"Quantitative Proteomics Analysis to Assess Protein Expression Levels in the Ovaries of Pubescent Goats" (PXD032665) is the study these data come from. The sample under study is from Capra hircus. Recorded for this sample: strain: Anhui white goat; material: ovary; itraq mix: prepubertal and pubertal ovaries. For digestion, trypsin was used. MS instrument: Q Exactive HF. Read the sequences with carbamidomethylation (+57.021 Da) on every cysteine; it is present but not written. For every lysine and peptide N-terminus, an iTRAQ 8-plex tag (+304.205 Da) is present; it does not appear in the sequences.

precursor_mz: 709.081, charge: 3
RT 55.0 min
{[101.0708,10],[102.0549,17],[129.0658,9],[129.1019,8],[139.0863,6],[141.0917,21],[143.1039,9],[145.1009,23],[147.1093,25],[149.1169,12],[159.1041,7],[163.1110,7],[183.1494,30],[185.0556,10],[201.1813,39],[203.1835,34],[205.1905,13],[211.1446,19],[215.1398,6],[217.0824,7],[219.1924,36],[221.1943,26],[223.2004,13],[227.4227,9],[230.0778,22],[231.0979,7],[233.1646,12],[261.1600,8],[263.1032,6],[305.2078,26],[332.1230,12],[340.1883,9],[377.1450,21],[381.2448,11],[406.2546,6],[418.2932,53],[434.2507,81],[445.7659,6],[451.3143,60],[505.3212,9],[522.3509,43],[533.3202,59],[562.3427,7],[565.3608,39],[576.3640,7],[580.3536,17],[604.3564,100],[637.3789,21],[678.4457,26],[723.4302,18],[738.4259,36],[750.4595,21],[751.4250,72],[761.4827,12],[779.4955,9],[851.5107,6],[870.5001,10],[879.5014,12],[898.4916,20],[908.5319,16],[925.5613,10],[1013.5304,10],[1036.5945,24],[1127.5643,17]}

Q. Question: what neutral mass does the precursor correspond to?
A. In daltons, 2124.221, from (m/z − 1.00728) × 3.

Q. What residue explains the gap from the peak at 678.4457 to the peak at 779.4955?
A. The step is 101.0498; threonine (T) has residue mass 101.0477 and matches it.

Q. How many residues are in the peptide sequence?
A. 13 residues long.

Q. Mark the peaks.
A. 451.3143 y1, 580.3536 y2, 750.4595 y4, 879.5014 y5, 418.2932 b1, 565.3608 b2, 678.4457 b3, 779.4955 b4, 908.5319 b5, 1036.5945 b6, 562.3427 y2-H2O, 761.4827 b4-H2O, 101.0708 imm. Q, 102.0549 imm. E, 305.2078 tag ion

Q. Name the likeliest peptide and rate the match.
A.
- IFLTEQPLEGLEK, probability 99%